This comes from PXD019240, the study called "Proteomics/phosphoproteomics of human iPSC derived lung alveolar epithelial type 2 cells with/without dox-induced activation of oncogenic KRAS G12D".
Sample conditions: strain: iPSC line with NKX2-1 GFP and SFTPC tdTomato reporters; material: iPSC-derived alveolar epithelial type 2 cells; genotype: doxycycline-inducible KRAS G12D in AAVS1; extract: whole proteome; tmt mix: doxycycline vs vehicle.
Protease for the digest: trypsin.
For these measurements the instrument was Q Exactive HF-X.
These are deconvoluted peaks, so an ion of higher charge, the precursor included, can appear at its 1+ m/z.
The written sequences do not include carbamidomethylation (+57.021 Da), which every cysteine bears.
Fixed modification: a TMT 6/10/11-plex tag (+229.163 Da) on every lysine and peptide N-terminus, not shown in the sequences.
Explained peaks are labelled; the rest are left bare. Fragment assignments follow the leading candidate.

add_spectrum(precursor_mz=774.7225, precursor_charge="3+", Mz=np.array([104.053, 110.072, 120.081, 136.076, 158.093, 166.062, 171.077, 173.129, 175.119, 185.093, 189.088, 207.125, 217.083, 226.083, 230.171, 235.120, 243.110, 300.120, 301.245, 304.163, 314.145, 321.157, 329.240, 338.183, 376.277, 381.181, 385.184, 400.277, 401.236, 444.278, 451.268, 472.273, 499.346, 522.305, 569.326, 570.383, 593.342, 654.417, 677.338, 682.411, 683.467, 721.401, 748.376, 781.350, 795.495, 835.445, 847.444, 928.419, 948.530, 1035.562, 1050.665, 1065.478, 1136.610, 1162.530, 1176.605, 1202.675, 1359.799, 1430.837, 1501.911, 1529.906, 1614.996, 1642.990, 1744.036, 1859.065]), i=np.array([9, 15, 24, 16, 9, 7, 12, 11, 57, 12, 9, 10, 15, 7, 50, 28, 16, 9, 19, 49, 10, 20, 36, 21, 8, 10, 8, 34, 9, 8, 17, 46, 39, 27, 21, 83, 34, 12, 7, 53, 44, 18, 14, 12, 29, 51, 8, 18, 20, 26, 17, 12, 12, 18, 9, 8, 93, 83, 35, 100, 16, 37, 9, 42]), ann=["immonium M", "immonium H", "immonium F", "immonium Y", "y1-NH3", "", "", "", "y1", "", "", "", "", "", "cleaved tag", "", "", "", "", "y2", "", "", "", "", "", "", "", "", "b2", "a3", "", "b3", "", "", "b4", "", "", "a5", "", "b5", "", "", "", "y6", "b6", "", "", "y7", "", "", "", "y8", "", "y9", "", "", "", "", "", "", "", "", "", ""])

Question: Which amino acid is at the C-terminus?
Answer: Residue: arginine (R).

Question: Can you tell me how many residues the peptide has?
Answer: Peptide length = 18 residues.

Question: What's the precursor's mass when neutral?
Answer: A neutral mass of 2321.146 Da follows from (m/z − 1.00728) × 3.

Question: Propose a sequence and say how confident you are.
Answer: NGAPIIMSFPHFYQADER - almost certain

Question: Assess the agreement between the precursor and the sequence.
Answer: Calculated m/z 774.7228 implies an error of -0.4 ppm.

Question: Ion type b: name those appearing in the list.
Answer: b2, b3, b4, b5 and b6.

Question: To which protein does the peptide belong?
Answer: Lysosome membrane protein 2 (SCARB2, Q14108), residues 331 to 348.